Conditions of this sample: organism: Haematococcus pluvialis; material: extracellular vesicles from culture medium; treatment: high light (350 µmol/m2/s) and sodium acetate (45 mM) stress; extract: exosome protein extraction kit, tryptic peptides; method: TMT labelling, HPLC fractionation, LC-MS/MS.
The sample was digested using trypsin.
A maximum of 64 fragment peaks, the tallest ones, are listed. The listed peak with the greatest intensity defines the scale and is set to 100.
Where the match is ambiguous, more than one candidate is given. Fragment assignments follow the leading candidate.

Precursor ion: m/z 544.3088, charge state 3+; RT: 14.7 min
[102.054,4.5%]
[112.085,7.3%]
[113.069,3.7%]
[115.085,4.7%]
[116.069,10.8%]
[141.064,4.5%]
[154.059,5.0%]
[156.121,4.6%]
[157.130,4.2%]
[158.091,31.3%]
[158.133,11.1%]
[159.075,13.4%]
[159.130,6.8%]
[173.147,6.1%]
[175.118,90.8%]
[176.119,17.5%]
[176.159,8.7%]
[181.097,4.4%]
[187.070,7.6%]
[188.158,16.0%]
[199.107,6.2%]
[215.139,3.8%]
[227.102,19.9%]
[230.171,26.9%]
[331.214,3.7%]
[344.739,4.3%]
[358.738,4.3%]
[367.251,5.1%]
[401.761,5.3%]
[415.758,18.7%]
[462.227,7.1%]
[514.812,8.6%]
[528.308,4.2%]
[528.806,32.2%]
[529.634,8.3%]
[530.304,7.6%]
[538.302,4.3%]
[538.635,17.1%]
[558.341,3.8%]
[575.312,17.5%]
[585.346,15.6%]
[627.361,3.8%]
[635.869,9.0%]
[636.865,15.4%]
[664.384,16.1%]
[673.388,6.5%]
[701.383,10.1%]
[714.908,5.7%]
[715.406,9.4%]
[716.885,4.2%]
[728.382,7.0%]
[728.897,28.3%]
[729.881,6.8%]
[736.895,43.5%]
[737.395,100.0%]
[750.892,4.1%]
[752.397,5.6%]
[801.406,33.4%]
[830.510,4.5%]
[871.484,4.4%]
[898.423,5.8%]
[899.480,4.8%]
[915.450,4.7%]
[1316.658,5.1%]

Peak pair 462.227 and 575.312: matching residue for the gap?
The separation is 113.085, consistent with leucine or isoleucine (L/I) at residue mass 113.084.

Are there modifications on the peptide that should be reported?
Yes. What should be reported: a TMT 6/10/11-plex tag on the N-terminus and a TMT 6/10/11-plex tag on K2.

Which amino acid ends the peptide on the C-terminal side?
Arginine (R)

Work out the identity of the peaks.
175.118,y1
181.097,y3^2
462.227,y4
575.312,y5
801.406,y7
915.450,y8
636.865,y9^2
358.738,b2^2
830.510,b3
415.758,b3^2
528.806,b5^2
585.346,b6^2
635.869,b7^2
664.384,b8^2
728.897,b9^2
158.091,y1-17
898.423,y8-17
627.361,b7-17^2
331.214,a1
538.302,p-18^3
538.635,p-17^3
141.064,int TG-18
159.075,int TG
187.070,int GE
199.107,int PE-28
215.139,int LT
227.102,int PE
102.054,immonium E
112.085,immonium R-17
230.171,tag ion

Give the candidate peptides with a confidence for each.
[TMT6plex]-EK[TMT6plex]NPELTGER 0.99